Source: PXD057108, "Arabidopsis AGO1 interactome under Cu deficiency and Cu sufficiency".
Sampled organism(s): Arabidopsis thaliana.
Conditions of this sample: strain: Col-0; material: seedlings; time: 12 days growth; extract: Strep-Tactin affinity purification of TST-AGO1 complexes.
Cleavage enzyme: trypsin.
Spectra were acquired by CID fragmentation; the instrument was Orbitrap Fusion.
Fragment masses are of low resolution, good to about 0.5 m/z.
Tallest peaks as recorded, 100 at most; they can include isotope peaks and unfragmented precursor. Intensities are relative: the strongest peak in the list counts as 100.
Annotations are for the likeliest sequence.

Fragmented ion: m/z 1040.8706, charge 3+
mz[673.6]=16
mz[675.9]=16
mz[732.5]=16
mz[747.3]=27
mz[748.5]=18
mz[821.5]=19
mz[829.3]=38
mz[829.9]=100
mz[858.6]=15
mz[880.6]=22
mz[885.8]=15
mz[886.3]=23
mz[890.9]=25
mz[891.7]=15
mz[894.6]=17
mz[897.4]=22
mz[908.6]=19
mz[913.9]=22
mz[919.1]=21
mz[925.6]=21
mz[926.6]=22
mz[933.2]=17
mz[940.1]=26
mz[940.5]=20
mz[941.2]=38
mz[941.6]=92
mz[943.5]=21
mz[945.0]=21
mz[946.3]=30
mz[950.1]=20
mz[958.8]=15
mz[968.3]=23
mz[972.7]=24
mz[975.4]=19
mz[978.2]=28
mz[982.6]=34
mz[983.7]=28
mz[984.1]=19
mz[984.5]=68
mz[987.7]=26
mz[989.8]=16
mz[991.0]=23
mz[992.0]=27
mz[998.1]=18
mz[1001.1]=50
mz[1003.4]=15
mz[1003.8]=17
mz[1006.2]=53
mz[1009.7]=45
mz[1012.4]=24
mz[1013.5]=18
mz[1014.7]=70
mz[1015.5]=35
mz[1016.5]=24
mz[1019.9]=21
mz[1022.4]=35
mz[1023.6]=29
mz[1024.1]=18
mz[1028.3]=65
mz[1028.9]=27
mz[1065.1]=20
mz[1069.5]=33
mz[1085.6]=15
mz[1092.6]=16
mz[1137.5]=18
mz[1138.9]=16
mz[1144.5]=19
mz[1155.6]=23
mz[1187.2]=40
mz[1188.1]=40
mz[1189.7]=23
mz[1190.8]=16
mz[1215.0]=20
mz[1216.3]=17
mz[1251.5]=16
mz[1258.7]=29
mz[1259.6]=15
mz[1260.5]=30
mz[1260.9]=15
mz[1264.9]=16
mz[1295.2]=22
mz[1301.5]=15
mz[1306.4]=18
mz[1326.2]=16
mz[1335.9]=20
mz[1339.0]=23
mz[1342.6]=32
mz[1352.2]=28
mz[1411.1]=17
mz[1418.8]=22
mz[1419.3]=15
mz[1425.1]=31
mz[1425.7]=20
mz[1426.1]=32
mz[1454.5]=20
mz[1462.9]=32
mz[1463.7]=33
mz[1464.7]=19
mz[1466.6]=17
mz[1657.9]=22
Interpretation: no confident match